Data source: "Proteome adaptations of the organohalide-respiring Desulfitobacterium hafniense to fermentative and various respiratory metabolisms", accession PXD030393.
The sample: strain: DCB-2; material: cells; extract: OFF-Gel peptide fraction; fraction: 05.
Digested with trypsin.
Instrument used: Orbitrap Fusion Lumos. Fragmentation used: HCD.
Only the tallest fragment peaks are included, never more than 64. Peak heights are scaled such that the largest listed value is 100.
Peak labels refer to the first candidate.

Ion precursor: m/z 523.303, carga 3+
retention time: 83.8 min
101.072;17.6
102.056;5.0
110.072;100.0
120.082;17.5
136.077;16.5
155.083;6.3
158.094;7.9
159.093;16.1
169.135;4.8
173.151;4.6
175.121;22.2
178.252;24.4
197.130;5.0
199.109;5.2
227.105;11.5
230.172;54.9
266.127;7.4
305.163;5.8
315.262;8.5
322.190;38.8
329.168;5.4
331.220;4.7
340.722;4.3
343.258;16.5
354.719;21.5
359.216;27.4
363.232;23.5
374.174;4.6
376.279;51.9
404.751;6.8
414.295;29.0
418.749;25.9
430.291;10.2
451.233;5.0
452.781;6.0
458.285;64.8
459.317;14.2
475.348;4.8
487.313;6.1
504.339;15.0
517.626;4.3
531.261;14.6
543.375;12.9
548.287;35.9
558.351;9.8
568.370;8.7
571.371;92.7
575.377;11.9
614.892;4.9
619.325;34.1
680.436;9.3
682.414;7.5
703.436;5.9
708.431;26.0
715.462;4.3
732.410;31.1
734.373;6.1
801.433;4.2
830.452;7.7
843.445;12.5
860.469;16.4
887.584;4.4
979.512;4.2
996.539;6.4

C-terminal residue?
Arginine, i.e. R.

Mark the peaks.
175.121  y1 +R
322.190  y2 +F
451.233  y3 +Q(deam)
548.287  y4 +P
619.325  y5 +A
732.410  y6 +L
860.469  y7 +Q
359.216  b1 +(tmt)-E
458.285  b2 +V
571.371  b3 +L
708.431  b4 +H
354.719  b4++
418.749  b5++ +Q
158.094  y1-NH3
305.163  y2-NH3
531.261  y4-NH3
843.445  y7-NH3
331.220  a1
430.291  a2
543.375  a3
680.436  a4
517.626  prec-NH3+++
199.109  internal PQ(deam)-CO
227.105  internal PQ(deam)
266.127  internal HQ
374.174  internal PQ(deam)F
101.072  Q immonium
102.056  E immonium
110.072  H immonium
120.082  F immonium
230.172  tag ion

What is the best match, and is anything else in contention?
(tmt)-EVLHQLAPQ(deam)FR
How sure: firm, 99%